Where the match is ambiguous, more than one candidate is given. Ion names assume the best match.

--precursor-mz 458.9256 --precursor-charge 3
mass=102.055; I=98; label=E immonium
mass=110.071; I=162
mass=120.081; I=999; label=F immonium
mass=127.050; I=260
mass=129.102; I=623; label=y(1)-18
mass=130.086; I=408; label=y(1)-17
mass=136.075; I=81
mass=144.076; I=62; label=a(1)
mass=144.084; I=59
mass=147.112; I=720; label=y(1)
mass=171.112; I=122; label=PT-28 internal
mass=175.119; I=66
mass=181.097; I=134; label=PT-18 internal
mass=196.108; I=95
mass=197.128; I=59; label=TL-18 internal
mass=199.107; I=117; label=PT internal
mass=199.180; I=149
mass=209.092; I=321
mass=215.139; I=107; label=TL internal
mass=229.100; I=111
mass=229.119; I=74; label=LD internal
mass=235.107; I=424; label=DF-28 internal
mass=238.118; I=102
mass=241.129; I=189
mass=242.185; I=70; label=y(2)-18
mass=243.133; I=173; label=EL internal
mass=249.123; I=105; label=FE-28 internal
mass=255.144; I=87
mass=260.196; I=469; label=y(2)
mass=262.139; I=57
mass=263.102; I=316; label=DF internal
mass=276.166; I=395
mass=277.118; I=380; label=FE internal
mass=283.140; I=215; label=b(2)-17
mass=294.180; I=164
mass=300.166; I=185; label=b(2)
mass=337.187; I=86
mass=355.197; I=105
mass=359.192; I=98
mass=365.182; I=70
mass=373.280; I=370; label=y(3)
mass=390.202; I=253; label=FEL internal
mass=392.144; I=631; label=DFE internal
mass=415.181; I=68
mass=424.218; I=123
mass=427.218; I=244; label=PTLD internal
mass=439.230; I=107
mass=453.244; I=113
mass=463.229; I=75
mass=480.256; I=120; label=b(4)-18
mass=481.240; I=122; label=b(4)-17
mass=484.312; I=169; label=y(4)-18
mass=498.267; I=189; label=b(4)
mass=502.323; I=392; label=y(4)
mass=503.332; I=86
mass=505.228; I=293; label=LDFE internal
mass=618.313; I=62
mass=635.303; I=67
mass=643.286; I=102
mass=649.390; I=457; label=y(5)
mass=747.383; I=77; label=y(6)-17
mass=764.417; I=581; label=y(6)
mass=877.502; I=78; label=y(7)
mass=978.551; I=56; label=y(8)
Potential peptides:
- [Carbamidomethyl]-NKPTLDFELIK [55%]
- NK[Carbamidomethyl]PTLDFELIK [15%]
The doubt is over which residue is modified.
Measured neutral mass: 1373.755 Da

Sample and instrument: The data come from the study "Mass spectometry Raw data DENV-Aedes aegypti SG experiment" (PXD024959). The study's record names Aedes aegypti and Dengue virus. Peptides were produced with trypsin as the protease.